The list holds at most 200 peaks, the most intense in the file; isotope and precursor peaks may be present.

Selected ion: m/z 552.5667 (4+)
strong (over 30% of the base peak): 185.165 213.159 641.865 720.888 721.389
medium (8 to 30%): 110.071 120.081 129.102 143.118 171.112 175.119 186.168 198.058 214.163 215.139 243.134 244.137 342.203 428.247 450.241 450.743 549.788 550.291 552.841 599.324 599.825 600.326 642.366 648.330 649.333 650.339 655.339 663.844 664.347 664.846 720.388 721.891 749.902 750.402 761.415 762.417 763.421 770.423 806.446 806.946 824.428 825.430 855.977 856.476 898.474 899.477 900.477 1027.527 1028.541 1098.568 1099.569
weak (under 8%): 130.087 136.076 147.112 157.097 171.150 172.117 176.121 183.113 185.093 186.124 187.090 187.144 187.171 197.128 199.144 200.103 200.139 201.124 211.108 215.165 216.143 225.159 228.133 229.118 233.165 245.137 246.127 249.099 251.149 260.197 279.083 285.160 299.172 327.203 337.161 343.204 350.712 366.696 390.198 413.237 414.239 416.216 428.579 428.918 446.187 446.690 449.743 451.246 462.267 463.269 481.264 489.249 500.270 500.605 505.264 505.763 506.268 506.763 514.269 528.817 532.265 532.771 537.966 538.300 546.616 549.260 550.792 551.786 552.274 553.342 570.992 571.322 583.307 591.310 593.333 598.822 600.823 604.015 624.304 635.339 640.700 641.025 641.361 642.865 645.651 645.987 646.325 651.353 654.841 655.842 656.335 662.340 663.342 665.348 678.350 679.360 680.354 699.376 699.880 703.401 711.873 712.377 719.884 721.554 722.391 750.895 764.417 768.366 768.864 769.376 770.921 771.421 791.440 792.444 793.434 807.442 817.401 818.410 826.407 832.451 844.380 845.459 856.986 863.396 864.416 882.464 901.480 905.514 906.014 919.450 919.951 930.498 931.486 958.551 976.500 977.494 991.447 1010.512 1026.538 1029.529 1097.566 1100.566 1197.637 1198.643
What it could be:
1. LGVQVVITDPEKLDQIRQR (99%)
Mods: none
Matched intensity: 18%
Bonds covered: 11 of 18
Observed mass: 2206.238 Da
Order taken from the database: L1-G2, V3-Q4, K12-D14, Q15-Q18
Assignments:
m/z 641.865: y10++
m/z 642.366: y10++ isotope
m/z 749.902: y12++
m/z 806.446: y13++
m/z 171.112: b2+
m/z 855.977: y14++
m/z 143.118: a2+
m/z 750.402: y12++ isotope
m/z 856.476: y14++ isotope
m/z 806.946: y13++ isotope
m/z 175.119: y1+
m/z 428.247: y10+++
m/z 342.203: y5-NH3++
m/z 807.442: y13++ 2nd isotope
m/z 537.966: y13+++
m/z 905.514: y15++
m/z 642.865: y10++ 2nd isotope
m/z 428.579: y10+++ isotope
m/z 699.376: y11++
m/z 906.014: y15++ isotope
m/z 538.300: y13+++ isotope
m/z 699.880: y11++ isotope
m/z 593.333: y9++
m/z 570.992: y14+++
m/z 528.817: y8++
m/z 571.322: y14+++ isotope
m/z 176.121: y1+ isotope
m/z 604.015: y15+++
m/z 500.270: y12+++
m/z 500.605: y12+++ isotope
m/z 172.117: b2+ isotope
m/z 350.712: y5++
m/z 428.918: y10+++ 2nd isotope
Probably co-isolated: LVLEVAQHLGESTVR, charge 3, m/z 550.98; its peaks: b2+ 213.159, y4+ 462.267, y5+ 591.310, y6+ 648.330, y7+ 761.415, y8+ 898.474, y9+ 1026.538, y10+ 1097.566

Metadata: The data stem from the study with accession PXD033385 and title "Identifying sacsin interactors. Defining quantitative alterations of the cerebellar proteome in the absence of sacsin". Species in the dataset: Homo sapiens and Mus musculus. Conditions of this sample: strain: C57BL/6; material: cerebellum; genotype: wild type; extract: whole tissue lysate (8 M urea); method: Orbitrap Exploris 480. Digestion was done with trypsin. Ion dissociation was performed by HCD.